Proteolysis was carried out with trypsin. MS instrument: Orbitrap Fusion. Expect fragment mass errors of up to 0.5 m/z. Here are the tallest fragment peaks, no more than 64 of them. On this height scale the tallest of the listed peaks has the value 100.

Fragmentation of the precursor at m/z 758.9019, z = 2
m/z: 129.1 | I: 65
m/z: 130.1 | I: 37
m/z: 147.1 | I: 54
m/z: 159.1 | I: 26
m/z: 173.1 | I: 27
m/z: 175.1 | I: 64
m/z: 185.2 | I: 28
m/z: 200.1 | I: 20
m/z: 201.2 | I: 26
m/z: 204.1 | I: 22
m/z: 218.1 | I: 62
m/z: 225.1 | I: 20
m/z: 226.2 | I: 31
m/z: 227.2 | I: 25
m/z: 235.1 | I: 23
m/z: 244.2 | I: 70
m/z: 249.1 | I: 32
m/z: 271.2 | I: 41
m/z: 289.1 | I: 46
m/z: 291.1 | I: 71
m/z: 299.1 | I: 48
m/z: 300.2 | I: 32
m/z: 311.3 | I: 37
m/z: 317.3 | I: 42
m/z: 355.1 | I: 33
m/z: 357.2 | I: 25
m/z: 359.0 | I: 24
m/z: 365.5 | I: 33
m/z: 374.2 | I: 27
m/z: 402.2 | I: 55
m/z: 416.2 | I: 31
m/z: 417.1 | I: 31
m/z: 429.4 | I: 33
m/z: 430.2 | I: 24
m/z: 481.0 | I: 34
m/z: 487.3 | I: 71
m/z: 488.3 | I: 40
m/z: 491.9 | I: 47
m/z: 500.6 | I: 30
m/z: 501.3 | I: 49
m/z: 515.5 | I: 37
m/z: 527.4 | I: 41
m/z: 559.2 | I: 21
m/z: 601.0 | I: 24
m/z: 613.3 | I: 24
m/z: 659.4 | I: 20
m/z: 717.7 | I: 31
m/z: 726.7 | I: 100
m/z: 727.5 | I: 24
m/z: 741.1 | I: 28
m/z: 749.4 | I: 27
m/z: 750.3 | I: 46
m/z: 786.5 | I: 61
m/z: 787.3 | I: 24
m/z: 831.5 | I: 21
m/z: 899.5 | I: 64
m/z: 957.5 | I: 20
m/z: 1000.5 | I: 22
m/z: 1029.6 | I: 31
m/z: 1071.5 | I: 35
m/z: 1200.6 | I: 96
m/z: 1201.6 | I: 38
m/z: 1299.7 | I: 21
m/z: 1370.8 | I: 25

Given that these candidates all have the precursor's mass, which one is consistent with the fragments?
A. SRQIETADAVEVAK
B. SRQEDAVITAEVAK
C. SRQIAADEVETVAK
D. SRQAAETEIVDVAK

Option B.

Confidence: 99%
Assignments: 147.1 y_1 | 218.1 y_2 | 317.3 y_3 | 244.2 b_2 | 501.3 b_4 | 786.5 b_7 | 899.5 b_8 | 1000.5 b_9 | 1071.5 b_10 | 1200.6 b_11 | 601.0 b_11²⁺ | 1299.7 b_12 | 1370.8 b_13 | 129.1 y_1-H2O | 200.1 y_2-H2O | 201.2 y_2-NH3 | 226.2 b_2-H2O | 659.4 a_6 | 750.3 precursor-H2O²⁺ | 787.3 b_7 M+1 | 1201.6 b_11 M+1